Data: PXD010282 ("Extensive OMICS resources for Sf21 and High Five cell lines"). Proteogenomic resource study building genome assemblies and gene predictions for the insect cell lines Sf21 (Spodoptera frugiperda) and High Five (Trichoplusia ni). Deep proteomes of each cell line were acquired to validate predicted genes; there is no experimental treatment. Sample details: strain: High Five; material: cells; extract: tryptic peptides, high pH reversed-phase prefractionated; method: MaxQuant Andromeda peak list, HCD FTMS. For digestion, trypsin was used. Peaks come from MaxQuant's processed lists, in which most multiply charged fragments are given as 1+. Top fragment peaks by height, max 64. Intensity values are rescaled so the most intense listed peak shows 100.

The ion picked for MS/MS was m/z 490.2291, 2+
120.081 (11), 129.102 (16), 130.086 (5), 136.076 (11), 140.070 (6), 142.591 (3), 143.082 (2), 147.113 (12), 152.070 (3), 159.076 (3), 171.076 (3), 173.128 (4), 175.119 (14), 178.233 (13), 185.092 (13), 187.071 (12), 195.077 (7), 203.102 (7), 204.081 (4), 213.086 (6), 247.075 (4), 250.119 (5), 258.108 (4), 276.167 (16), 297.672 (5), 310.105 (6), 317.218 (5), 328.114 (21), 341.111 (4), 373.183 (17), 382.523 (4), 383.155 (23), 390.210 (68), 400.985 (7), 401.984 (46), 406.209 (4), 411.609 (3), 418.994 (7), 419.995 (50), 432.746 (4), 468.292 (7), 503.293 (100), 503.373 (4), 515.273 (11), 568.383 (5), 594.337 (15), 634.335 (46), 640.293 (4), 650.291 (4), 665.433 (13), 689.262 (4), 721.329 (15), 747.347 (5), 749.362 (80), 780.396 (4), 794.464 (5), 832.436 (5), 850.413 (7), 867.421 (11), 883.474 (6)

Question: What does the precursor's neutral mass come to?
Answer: A neutral mass of 978.444 Da follows from (m/z − 1.00728) × 2.

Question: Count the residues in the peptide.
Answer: It contains 8 residues.

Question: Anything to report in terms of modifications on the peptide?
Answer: None.

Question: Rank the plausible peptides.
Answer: ETDMLNTR
Conf.: high, 99%

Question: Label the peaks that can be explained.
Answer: 175.119 = y1, 276.167 = y2, 390.210 = y3, 503.293 = y4, 634.335 = y5, 749.362 = y6, 850.413 = y7, 373.183 = y3-NH3, 213.086 = b2-H2O, 328.114 = b3-H2O, 203.102 = a2, 247.075 = int(DM)

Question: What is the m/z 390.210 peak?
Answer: m/z 390.210 is assigned as y3, that is, the last 3 residues (NTR), charge 1+.

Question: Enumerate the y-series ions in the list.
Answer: y1, y2, y3, y4, y5, y6 and y7.

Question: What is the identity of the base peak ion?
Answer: m/z 503.293 represents y4, namely the last 4 residues (LNTR), charge 1+.

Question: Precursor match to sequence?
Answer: The computed m/z is 490.2293; the error is therefore -0.4 ppm.